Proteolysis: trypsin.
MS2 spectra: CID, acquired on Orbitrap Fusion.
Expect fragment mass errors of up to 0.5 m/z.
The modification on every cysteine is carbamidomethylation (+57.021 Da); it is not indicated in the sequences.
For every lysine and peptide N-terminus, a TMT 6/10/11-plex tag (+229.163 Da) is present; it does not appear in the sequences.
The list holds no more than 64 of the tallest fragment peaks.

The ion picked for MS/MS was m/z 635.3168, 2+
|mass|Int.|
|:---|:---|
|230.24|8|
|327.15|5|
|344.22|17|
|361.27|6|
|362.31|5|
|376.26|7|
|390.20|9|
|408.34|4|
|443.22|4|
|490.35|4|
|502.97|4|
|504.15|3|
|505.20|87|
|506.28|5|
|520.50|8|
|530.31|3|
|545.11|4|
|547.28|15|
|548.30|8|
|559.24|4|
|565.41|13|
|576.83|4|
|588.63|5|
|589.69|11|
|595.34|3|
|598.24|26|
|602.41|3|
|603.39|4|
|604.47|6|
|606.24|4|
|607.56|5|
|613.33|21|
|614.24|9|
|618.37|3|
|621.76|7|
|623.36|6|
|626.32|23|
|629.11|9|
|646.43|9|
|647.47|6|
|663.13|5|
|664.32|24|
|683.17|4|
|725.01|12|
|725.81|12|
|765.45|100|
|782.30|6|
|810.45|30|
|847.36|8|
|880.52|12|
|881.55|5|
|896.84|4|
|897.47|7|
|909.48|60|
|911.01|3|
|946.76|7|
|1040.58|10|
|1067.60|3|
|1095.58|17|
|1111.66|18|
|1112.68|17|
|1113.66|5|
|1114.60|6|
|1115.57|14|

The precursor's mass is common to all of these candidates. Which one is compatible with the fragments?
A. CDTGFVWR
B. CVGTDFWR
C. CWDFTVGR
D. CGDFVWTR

Choose A, CDTGFVWR.

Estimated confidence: 0.99
Annotation: y2 (361.27) | y5 (664.32) | y6 (765.45) | y7 (880.52) | b1 (390.20) | b2 (505.20) | b3 (606.24) | b5 (810.45) | b6 (909.48) | b7 (1095.58) | y2-NH3 (344.22) | y3-NH3 (443.22) | y5-H2O (646.43) | a7 (1067.60) | p-H2O++ (626.32) | b2 M+1 (506.28)